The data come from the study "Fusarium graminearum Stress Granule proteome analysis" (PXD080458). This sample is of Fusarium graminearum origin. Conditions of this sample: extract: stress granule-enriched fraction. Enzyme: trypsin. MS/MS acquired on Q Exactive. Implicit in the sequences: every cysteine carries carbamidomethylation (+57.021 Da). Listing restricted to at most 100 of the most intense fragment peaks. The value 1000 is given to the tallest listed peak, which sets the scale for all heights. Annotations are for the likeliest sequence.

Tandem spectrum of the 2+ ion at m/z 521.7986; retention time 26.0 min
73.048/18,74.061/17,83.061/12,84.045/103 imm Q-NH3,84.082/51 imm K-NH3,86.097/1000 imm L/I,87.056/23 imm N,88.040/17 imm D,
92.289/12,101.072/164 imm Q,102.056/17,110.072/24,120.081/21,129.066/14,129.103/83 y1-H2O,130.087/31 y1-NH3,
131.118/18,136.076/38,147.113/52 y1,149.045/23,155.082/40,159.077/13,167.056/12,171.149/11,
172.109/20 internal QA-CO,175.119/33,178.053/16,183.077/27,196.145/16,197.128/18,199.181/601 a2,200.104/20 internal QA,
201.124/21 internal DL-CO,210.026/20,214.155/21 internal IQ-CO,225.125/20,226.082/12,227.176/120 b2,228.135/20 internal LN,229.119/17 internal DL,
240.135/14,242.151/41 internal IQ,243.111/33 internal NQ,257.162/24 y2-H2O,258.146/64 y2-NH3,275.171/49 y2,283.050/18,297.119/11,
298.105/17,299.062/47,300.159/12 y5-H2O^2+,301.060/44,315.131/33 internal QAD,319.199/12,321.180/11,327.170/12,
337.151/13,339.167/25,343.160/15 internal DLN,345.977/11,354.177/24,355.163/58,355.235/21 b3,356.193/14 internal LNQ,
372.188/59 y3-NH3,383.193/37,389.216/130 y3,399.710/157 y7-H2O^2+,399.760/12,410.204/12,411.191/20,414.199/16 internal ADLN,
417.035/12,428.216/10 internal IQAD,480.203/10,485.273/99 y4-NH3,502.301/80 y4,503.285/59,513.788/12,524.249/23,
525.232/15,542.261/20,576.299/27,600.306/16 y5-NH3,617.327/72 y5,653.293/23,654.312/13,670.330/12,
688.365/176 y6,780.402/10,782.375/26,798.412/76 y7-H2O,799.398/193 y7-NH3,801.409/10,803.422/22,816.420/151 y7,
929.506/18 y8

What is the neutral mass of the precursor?
1041.583 Da [(m/z − 1.00728) × 2].

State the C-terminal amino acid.
Lysine [K].

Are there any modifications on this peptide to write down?
None to report.

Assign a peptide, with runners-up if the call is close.
LIQADLNQK
Assignment confidence: 99%
Other possibilities: -

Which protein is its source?
t-SNARE coiled-coil homology domain-containing protein (FUG_LOCUS474729, A0A2H3HHL2, Gibberella zeae), residues 23 to 31.

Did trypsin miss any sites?
Missed cleavages: none.

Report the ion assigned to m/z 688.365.
The peak at m/z 688.365 belongs to y6, i.e. the last 6 residues (ADLNQK), charge 1+.